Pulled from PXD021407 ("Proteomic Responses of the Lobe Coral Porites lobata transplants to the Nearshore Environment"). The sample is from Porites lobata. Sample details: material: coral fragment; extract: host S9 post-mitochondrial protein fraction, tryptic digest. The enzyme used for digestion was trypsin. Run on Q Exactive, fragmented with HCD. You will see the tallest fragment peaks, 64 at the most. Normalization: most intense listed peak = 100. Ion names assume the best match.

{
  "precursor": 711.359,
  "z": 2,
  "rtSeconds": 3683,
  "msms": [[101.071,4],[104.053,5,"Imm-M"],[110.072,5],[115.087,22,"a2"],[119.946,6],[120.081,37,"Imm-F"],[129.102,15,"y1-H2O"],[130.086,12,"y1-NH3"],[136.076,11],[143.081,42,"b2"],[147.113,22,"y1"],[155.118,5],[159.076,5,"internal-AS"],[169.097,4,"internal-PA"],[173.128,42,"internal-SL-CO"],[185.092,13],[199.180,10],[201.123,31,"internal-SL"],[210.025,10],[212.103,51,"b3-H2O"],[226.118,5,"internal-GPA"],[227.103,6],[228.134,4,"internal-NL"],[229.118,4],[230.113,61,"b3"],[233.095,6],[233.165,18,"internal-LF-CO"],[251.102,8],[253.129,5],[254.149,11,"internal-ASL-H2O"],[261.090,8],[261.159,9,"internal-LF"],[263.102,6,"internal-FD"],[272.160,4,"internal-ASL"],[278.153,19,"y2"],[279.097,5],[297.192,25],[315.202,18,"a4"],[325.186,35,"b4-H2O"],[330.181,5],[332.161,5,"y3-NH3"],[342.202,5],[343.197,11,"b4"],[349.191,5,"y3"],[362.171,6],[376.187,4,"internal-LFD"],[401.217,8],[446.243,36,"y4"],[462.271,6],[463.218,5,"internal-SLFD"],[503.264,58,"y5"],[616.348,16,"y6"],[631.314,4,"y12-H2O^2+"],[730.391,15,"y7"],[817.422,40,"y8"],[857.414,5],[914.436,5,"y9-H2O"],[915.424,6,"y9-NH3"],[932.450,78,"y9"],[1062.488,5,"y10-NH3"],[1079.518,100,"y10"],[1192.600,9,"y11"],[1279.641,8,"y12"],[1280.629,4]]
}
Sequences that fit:
  AASLFDSNLGPAMK (prob. 99%)
PTMs: none
Share of listed intensity explained: 84%
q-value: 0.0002
Protein's organism: Porites lobata
Measured neutral mass: 1420.703 Da